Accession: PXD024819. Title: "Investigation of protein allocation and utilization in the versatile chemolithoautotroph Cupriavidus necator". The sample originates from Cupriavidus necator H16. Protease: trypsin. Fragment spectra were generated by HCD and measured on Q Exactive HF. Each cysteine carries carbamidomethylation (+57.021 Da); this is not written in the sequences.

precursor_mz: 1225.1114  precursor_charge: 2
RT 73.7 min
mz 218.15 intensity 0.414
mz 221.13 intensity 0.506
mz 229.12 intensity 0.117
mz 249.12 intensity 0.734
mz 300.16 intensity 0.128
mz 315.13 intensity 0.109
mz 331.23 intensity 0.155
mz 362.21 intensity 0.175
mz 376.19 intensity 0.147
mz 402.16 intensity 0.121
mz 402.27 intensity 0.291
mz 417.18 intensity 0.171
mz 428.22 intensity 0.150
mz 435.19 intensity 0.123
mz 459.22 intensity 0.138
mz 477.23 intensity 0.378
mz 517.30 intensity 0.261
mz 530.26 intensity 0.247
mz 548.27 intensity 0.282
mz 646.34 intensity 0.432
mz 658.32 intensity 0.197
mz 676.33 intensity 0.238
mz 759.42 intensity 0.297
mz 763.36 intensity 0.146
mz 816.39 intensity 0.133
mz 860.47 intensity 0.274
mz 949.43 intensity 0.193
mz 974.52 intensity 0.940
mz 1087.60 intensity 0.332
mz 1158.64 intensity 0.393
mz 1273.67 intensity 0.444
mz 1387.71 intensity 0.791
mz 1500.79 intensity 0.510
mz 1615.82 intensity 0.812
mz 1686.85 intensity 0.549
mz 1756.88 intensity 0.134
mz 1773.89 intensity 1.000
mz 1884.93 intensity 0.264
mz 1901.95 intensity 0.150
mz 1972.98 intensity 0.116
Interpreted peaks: [(218.15, "y2 +AK"), (331.23, "y3 +I"), (402.27, "y4 +A"), (517.30, "y5 +D"), (646.34, "y6 +E"), (759.42, "y7 +L"), (860.47, "y8 +T"), (974.52, "y9 +N"), (1087.60, "y10 +I"), (1158.64, "y11 +A"), (1273.67, "y12 +D"), (1387.71, "y13 +N"), (1500.79, "y14 +L"), (1615.82, "y15 +D"), (1686.85, "y16 +A"), (1773.89, "y17 +S"), (1901.95, "y18 +Q"), (1972.98, "y19 +A"), (249.12, "b2 +TF"), (362.21, "b3 +L"), (477.23, "b4 +D"), (548.27, "b5 +A"), (676.33, "b6 +Q"), (763.36, "b7 +S"), (949.43, "b9 +AD"), (1884.93, "y18-NH3"), (459.22, "b4-H2O"), (530.26, "b5-H2O"), (658.32, "b6-H2O"), (816.39, "b8-H2O"), (221.13, "a2"), (229.12, "int(LD)"), (300.16, "int(LDA)"), (315.13, "int(DAQ)"), (376.19, "int(FLD)"), (402.16, "int(DAQS)"), (428.22, "int(LDAQ)")]
Best hit: TFLDAQSADLNDAINTLEDAIAK
Confidence: 0.99
Could also be: none close
PTMs: none
Chemical formula: C105H169N27O40
Precursor error: +2.5 ppm
Explained intensity: 97%
Backbone bonds with an ion: 20 of 22
Source protein: Chromosome partition protein Smc (smc, Q0KA09)
Protein positions: 986-1008
Species: Cupriavidus necator
Precursor neutral mass: 2448.208 Da
Stretches of unproven order: T1-F2, A22-K23